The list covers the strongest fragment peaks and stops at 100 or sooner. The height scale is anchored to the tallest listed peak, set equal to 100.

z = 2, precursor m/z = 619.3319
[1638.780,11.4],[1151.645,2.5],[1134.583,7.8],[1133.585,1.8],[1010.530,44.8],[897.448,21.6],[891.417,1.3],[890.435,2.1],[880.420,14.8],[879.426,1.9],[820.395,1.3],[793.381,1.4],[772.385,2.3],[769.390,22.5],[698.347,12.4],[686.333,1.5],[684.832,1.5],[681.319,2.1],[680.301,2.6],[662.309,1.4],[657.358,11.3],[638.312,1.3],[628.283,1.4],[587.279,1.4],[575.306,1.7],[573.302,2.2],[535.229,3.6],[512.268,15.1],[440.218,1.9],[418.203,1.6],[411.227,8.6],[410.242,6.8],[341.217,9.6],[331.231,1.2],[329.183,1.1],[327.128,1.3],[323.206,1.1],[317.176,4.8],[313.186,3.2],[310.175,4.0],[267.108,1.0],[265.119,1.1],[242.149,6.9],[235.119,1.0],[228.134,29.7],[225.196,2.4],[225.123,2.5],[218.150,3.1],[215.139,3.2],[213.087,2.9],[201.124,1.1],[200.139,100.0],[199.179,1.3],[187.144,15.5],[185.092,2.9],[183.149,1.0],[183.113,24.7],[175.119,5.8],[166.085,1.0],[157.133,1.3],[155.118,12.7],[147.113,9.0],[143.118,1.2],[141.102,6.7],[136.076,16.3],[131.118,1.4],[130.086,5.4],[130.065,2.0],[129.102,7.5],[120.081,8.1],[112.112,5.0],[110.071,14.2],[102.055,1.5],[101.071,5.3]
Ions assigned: 101.07 = imm. Q; 129.10 = y1-18; 130.09 = y1-17; 136.08 = imm. Y; 147.11 = y1; 200.14 = a2; 228.13 = b2; 242.15 = internal LQ; 265.12 = internal TY; 310.18 = y2; 313.19 = internal LQA; 323.21 = b3-18; 341.22 = b3; 411.23 = y3; 440.22 = y7-18^2+; 512.27 = y4; 681.32 = y5-17; 698.35 = y5; 769.39 = y6; 879.43 = y7-18; 880.42 = y7-17; 897.45 = y7; 1010.53 = y8
Candidate: NILQAWTTYK
How sure: near certain
PTMs: none
Calculated monoisotopic mass: 1236.6503 Da
Precursor error: -0.8 ppm
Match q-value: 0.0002
Observed mass: 1236.649 Da

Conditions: The sample derives from Drosophila melanogaster. The proteins had been digested by trypsin. The mass spectrometer used for acquisition was Q Exactive.